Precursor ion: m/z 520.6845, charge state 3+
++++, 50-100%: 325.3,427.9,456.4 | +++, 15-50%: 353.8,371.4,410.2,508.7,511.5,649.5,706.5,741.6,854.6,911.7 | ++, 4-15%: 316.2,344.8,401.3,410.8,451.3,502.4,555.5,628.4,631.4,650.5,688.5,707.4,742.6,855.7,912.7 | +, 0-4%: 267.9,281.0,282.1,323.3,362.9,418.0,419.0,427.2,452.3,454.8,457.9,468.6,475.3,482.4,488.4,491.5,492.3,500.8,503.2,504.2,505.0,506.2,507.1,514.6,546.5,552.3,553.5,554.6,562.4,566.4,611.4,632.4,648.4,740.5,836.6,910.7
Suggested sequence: [+304.2071]-PIIILGPTK[+304.2071]
Estimated probability: 99%
Lower-ranked matches: none
PTMs: a TMTpro tag on the N-terminus and a TMTpro tag on K9; Chemical formula: C62[13C]14H132N12[15N]4O17; Calculated mass: 1559.0307 Da; Mass error: +0.6 ppm; Bonds covered: 6 of 8; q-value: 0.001; Protein: Disks large homolog 4 (DLG4, P78352); Organism: Homo sapiens; Precursor neutral mass: 1559.032 Da; Order not shown by the fragments: P1-I3
Peaks accounted for: 451.3: y1 | 552.3: y2 | 649.5: y3 | 325.3: y3²⁺ | 706.5: y4 | 353.8: y4²⁺ | 410.2: y5²⁺ | 628.4: b3 | 741.6: b4 | 371.4: b4²⁺ | 854.6: b5 | 427.9: b5²⁺ | 911.7: b6 | 456.4: b6²⁺ | 555.5: b8²⁺ | 631.4: y3-H2O | 688.5: y4-H2O | 344.8: y4-H2O²⁺ | 452.3: y1+i | 553.5: y2+i | 650.5: y3+i | 707.4: y4+i | 742.6: b4+i | 855.7: b5+i | 912.7: b6+i

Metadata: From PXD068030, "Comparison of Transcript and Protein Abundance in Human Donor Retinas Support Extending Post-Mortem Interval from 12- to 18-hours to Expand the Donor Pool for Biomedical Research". The sample under study is from Homo sapiens. Recorded for this sample: material: retina (macular punch inferior to fovea); mixed in multiplex: post-mortem interval 12 h and 18 h, 7 donors; fraction: high pH fraction 40% acetonitrile. The protease here was trypsin. Run on Orbitrap Eclipse, fragmented with CID. Fragment masses are of low resolution, good to about 0.5 m/z.